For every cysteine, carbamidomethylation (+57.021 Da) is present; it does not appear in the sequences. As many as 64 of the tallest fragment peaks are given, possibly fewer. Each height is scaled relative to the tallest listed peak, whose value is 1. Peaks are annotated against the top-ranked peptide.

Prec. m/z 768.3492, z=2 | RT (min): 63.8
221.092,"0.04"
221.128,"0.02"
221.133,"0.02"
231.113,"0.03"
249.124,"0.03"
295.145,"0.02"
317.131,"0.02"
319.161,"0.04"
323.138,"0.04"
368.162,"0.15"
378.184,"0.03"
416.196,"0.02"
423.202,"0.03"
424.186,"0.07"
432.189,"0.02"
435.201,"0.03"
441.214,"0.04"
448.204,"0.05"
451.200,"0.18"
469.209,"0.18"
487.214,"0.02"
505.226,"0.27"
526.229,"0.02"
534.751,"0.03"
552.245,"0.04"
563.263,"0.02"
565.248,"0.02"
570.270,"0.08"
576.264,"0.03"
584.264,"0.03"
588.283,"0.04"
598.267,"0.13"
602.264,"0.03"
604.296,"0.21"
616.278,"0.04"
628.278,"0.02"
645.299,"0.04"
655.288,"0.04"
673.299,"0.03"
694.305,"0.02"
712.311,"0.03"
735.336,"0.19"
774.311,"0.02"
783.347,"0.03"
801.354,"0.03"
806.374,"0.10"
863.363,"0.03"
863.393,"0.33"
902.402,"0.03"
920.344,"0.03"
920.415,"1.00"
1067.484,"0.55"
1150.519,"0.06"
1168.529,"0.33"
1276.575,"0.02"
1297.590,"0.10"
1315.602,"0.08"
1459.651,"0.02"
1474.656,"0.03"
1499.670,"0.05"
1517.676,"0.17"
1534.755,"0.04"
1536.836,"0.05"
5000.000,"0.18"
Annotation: 319.161 (y3); 448.204 (y4); 505.226 (y5); 604.296 (y6); 735.336 (y7); 806.374 (y8); 863.393 (y9); 920.415 (y10); 1067.484 (y11); 1168.529 (y12); 1315.602 (y13); 221.092 (b2); 368.162 (b3); 469.209 (b4); 616.278 (b5); 673.299 (b6); 801.354 (b8); 487.214 (y5-H2O); 902.402 (y10-H2O); 1150.519 (y12-H2O); 1297.590 (y13-H2O); 451.200 (b4-H2O); 598.267 (b5-H2O); 655.288 (b6-H2O); 712.311 (b7-H2O); 783.347 (b8-H2O); 441.214 (a4); 588.283 (a5); 221.128 (int FT-CO); 231.113 (int FT-H2O); 249.124 (int FT); 317.131 (int GGAM)
Best match: GYFTFGGAMVGEGDK
Posterior probability: 99%
PTMs: none
Calculated mass: 1534.6762 Da
Intensity explained: 77%
Cleavages seen: 11 of 14
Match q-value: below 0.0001
Order not fixed by the main ion series: G1-Y2, G13-K15

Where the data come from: This sample is of Adineta vaga origin. Experimental condition: material: whole animal soluble protein extract. The peptides result from digestion with trypsin. The measurements were made on timsTOF Pro.